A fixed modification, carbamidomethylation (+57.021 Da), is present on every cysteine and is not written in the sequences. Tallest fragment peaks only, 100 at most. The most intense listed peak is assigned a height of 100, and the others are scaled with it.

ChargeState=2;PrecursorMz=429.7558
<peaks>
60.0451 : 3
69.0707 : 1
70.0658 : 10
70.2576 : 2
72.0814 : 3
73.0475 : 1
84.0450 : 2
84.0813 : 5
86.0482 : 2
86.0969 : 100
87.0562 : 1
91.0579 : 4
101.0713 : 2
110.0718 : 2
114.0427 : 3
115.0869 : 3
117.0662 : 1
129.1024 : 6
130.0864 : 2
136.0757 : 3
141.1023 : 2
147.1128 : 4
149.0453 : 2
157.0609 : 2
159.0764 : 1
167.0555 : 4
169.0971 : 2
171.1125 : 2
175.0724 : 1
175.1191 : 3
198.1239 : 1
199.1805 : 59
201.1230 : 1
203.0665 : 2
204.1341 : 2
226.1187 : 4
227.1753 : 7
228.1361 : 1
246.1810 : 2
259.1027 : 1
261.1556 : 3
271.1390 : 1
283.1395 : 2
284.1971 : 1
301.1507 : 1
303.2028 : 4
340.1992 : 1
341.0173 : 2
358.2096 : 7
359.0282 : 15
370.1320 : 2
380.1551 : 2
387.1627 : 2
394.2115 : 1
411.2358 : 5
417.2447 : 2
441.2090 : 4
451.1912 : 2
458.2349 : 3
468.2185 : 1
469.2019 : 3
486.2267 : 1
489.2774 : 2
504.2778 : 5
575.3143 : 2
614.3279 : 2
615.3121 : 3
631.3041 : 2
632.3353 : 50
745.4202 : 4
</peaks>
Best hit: LIGASNGVK
Estimated confidence: 99%
PTMs: none; Monoisotopic mass: 857.4971 Da; Intensity explained: 68%; Protein: Uncharacterized protein (PBR_2279, D8DYM1); Residues: 143-151; Organism: Segatella baroniae; Measured neutral mass: 857.497 Da; Residues the ladder does not order: none
Marked peaks: 60.0451 immonium S; 72.0814 immonium V; 84.0813 immonium K-NH3; 86.0969 immonium L/I; 87.0562 immonium N; 129.1024 y1-H2O; 130.0864 y1-NH3; 147.1128 y1; 159.0764 int(AS); 171.1125 int(IG); 199.1805 a2; 227.1753 b2; 246.1810 y2; 259.1027 int(SNG); 271.1390 int(NGV); 284.1971 b3; 303.2028 y3; 417.2447 y4; 504.2778 y5; 575.3143 y6; 614.3279 y7-H2O; 615.3121 y7-NH3; 632.3353 y7; 745.4202 y8

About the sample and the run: The sample is from Segatella baroniae B14. Prevotella bryantii B14 was grown anaerobically with or without monensin (ethanol vehicle control) and sampled over 72 h for label-free proteomics. The design compares monensin-treated and control cultures across time points, with triplicate cultures. Sample conditions: strain: B14; material: cells; medium: M2-B. The sample was digested using trypsin. Peptides were fragmented with HCD and the spectra were recorded on Q Exactive HF.